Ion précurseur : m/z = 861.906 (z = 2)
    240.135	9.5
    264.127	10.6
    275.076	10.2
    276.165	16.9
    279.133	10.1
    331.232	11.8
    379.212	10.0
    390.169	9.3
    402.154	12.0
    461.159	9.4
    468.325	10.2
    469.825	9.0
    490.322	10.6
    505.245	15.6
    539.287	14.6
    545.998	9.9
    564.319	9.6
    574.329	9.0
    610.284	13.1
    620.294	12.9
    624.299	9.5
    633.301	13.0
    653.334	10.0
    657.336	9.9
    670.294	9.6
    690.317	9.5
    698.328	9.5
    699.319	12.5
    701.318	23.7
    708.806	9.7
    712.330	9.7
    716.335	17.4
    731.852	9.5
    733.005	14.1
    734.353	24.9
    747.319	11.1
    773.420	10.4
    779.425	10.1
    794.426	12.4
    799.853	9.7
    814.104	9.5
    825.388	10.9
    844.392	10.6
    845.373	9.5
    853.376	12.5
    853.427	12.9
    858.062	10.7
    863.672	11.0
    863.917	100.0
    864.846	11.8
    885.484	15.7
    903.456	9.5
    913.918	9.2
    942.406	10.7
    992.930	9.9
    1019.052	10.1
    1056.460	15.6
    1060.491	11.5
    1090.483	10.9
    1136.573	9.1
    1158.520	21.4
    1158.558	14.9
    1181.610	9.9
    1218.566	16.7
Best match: LSLQNC(cam)C(cam)LTGAGC(cam)GVL
Assignment confidence: fair, 75%
Neutral mass: 1721.797 Da
Fragment ions: 505.245 -> y5; 633.301 -> y7 +GA; 734.353 -> y8 +T; 716.335 -> b6; 1090.483 -> b9 +C(cam)LT; 1218.566 -> b11 +GA; 539.287 -> b5-NH3; 698.328 -> b6-H2O; 699.319 -> b6-NH3; 853.376 -> prec-NH3^2

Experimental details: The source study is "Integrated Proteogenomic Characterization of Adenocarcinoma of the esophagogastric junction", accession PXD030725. The biological material was derived from Homo sapiens. Proteins were cut into peptides with trypsin. The mass spectrometer was autoflex.